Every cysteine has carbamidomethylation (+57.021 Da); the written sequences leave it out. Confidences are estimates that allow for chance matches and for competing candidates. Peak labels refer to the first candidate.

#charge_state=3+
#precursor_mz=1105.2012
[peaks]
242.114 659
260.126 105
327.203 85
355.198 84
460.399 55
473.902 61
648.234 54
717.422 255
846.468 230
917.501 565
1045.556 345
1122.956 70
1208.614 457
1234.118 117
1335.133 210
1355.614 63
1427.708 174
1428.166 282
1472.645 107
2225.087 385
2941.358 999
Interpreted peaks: y6 (717.422) | y7 +E (846.468) | y8 +A (917.501) | y9 +Q (1045.556) | y10 +Y (1208.614) | y20 (2225.087) | y26++ (1427.708) | y27 +S (2941.358) | b3 +ATS (260.126) | b3-H2O (242.114) | b4-H2O (355.198)
Proposed sequence: ATSISGESDQLGLGGRDENAFYQAETQTLVR - strong
Modifications: none; Calculated mass: 3312.5858 Da; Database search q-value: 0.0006; Neutral mass: 3312.582 Da

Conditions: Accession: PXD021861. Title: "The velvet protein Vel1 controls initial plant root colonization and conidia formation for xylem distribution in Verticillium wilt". The sample analysed here came from Verticillium dahliae JR2. Sample details: strain: JR2; material: mycelium; medium: potato dextrose medium; time: 72 h growth; extract: GFP-Trap affinity pull-down. Enzyme: trypsin. Tandem mass spectra were obtained on Q Exactive HF. The software merged each recognised isotope cluster into one peak at charge 1.